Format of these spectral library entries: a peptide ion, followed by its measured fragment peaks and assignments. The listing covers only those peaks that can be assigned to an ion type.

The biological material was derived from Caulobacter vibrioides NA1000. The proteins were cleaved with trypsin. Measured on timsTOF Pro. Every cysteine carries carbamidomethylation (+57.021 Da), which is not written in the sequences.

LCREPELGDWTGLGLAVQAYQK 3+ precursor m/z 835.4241
977.5374[1000] [y(9)] 736.4011[844] [y(6)] 1697.8202[831] [b(15)] 1357.6257[517] [b(11)] 637.3295[466] [y(5)]
1340.6104[409] [b(11)-NH3] 807.4296[387] [y(7)] 1147.6450[365] [y(11)] 559.2653[307] [b(4)] 509.2726[271] [y(4)]
898.4353[207] [b(7)] 699.3211[184] [b(12)-NH3^2] 920.5198[168] [y(8)] 1034.0031[153] [b(19)^2] 698.8153[145] [b(12)-H2O^2]
546.3251[125] [y(10)^2+i] 545.8181[117] [y(10)^2] 717.8887[108] [y(13)^2] 829.7419[104] [precursor-NH3^3] 512.2326[96] [internal PELGD]
Est. probability: 0.99

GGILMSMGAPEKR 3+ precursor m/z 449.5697
657.3618[1000] [y(6)] 875.4373[662] [y(8)] 529.3071[431] [y(4)] 788.4171[268] [y(7)] 438.2321[203] [y(8)^2]
512.2756[144] [y(4)-NH3] 541.2733[133] [b(6)-H2O] 494.7437[122] [y(9)-H2O^2] 265.1562[109] [y(4)^2] 600.3474[109] [y(5)]
432.2623[91] [y(3)] 503.7416[87] [y(9)^2] 857.4390[87] [y(8)-H2O]
Est. probability: 0.99

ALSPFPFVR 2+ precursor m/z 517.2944
762.4300[1000] [y(6)] 849.4637[601] [y(7)] 665.3734[225] [y(5)] 245.1277[109] [internal PF] 501.2806[94] [y(4)-NH3]
421.2548[85] [y(3)] 831.4478[75] [y(7)-H2O] 314.1512[50] [internal SPF-H2O] 259.6580[43] [y(4)^2] 472.7759[39] [y(8)-H2O^2]
832.4321[31] [y(7)-NH3] 257.1591[23] [y(2)-NH3] 217.1349[19] [internal PF-CO] 272.1591[19] [b(3)] 369.2134[16] [b(4)]
332.1601[15] [internal SPF]
Est. probability: 0.99

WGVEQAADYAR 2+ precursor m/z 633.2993
244.1050[1000] [b(2)] 666.3197[933] [y(6)] 1265.5887[880] [precursor] 794.3800[797] [y(7)] 595.2864[780] [y(5)]
923.4238[525] [y(8)] 1079.5050[520] [y(10)] 409.2209[462] [y(3)] 583.2618[338] [b(5)-NH3] 472.2165[150] [b(4)]
654.2886[102] [b(6)-NH3] 388.6884[99] [y(7)-H2O^2] 600.2853[99] [b(5)] 777.3533[95] [y(7)-NH3]
Est. probability: 0.99